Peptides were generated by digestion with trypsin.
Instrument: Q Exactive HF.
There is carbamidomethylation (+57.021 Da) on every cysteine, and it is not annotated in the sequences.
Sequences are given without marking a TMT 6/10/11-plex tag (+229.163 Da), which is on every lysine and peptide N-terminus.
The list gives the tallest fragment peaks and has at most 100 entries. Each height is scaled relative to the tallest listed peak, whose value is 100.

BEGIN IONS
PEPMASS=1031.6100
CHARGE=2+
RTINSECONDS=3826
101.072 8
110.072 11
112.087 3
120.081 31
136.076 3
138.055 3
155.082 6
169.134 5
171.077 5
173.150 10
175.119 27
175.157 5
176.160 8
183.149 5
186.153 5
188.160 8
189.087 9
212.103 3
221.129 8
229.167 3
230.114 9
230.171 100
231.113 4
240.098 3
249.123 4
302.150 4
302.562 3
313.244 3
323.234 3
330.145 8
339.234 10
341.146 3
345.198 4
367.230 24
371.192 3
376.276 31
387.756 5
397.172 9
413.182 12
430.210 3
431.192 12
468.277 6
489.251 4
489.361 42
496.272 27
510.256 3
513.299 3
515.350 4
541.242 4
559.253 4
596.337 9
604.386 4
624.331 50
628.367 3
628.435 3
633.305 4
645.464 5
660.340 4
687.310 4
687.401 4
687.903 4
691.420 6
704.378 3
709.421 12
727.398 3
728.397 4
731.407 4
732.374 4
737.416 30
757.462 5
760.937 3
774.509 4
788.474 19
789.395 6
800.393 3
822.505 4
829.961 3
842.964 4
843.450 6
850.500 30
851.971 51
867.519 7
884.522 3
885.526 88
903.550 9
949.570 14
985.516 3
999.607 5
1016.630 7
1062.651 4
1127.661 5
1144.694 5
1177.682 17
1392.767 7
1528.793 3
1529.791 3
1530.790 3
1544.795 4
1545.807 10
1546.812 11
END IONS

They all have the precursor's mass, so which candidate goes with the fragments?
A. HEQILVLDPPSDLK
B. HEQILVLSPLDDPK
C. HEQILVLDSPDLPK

Result: A, HEQILVLDPPSDLK. The b and y ion matches total 14 for A, 8 for B and 10 for C.

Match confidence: 0.99
Matched peaks: 376.276 = y1 +K, 489.361 = y2 +L, 604.386 = y3 +D, 691.420 = y4 +S, 788.474 = y5 +P, 885.526 = y6 +P, 367.230 = b1 +H, 496.272 = b2 +E, 624.331 = b3 +Q, 737.416 = b4 +I, 850.500 = b5 +L, 949.570 = b6 +V, 1062.651 = b7 +L, 1177.682 = b8 +D, 867.519 = y6-H2O, 339.234 = a1, 468.277 = a2, 596.337 = a3, 709.421 = a4, 822.505 = a5, 371.192 = EQI internal, 397.172 = DPPS internal, 510.256 = PPSDL internal, 101.072 = imm(Q), 110.072 = imm(H), 230.171 = intact tag